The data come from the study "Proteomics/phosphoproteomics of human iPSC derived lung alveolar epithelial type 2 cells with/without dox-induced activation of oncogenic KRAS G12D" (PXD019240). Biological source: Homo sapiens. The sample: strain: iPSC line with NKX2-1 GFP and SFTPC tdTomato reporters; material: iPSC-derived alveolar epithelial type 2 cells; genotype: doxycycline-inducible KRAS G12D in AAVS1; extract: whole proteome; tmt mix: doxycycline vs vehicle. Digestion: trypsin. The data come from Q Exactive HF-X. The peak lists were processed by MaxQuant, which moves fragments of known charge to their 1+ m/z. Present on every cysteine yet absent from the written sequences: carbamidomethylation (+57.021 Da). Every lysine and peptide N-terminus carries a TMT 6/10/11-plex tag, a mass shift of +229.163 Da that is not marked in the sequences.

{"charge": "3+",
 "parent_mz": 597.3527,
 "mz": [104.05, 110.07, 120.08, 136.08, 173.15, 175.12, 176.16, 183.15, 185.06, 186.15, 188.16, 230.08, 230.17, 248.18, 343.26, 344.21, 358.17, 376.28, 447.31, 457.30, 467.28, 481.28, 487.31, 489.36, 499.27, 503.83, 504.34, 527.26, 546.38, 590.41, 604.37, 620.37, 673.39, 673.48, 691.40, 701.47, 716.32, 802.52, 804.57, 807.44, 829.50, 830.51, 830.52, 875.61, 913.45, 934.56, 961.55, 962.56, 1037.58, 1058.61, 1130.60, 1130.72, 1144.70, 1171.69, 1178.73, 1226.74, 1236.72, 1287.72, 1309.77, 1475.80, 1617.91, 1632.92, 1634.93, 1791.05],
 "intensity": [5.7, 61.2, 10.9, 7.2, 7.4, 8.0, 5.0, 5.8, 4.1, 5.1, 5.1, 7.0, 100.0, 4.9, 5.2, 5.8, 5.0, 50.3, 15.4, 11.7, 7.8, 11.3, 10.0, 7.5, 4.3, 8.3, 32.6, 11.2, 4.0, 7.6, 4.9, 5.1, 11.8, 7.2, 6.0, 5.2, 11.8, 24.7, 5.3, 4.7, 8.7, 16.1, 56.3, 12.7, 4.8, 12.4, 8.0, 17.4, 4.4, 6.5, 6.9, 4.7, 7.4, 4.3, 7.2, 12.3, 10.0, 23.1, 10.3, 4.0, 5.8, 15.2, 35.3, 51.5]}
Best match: NKEMPIDQK
Estimated confidence: 0.99
Modifications: only the fixed ones
Monoisotopic mass: 1789.0376 Da
Precursor error: -0.8 ppm
Share of listed intensity explained: 39%
Observed mass: 1789.036 Da
Fragment matches: imm(M) at 104.05; whole tag at 230.17; b(1) at 344.21; y(1) at 376.28; b(4)²⁺ at 481.28; y(2)-NH3 at 487.31; y(2) at 504.34; a(2) at 673.48; b(2) at 701.47; a(3) at 802.52; y(5) at 829.50; b(3) at 830.52; b(4) at 961.55; b(5) at 1058.61; b(6) at 1171.69